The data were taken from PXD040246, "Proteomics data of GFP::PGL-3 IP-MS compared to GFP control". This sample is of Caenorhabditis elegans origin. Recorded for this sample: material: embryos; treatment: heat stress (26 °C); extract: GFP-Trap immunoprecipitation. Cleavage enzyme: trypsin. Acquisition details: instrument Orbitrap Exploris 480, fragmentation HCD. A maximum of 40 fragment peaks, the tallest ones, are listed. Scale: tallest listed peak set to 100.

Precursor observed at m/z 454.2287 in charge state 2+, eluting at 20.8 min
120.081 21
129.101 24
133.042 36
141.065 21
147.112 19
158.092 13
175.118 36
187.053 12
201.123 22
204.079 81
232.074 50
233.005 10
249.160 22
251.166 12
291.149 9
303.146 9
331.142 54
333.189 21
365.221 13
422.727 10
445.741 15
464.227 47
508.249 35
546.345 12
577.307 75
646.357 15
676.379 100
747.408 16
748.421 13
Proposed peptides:
- C(+57.02)AVIMGTR [99%]
Matched intensity: 65%
Bond coverage: 6 of 7
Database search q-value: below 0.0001
Protein: K Homology domain-containing protein (fubl-1, Q17936)
Location: 296-303
Order not fixed by the main ion series: G6-T7
Assigned peaks:
* 175.118 = y1 +R
* 333.189 = y3 +GT
* 464.227 = y4 +M
* 577.307 = y5 +I
* 676.379 = y6 +V
* 747.408 = y7 +A
* 232.074 = b2 +C(+57.02)A
* 331.142 = b3 +V
* 158.092 = y1-NH3
* 133.042 = a1
* 204.079 = a2
* 303.146 = a3